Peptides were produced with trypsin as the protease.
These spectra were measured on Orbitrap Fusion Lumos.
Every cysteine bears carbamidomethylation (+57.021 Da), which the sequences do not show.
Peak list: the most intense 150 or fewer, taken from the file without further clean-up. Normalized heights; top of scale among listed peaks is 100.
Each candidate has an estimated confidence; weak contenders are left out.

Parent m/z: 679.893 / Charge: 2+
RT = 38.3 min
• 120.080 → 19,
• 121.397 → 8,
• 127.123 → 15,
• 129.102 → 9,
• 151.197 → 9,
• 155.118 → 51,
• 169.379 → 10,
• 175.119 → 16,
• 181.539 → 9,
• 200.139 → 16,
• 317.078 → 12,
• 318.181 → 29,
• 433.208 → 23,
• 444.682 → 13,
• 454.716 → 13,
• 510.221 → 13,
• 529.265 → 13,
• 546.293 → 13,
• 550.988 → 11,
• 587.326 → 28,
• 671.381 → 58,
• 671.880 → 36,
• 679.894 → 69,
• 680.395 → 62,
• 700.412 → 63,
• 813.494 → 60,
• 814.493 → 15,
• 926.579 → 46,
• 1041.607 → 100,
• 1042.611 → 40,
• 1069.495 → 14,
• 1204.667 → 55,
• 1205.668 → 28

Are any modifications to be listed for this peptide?
Yes. What should be reported: an acetaldehyde adduct on the N-terminus.

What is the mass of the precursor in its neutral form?
Using (m/z − 1.00728) × 2, the mass is 1357.771 Da.

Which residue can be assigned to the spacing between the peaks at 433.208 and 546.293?
It works out to 113.085, which fits leucine or isoleucine (L/I) (residue mass 113.084).

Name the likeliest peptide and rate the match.
[Delta:H(2)C(2)]-KYDLIIANINR
ID confidence: strong, 90%

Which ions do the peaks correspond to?
1041.607 y9 | 679.894 precursor(2+) | 700.412 y6 | 680.395 precursor(2+) iso1 | 813.494 y7 | 671.381 precursor-NH3(2+) | 1204.667 y10 | 155.118 b1 | 926.579 y8 | 1042.611 y9 iso1 | 671.880 precursor-NH3(2+) iso1 | 318.181 b2 | 1205.668 y10 iso1 | 587.326 y5 | 433.208 b3 | 175.119 y1 | 814.493 y7 iso1 | 127.123 a1 | 546.293 b4 | 529.265 b4-NH3

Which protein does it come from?
Ribosomal protein L11 methyltransferase (prmA, A5FE47), residues 223 to 233.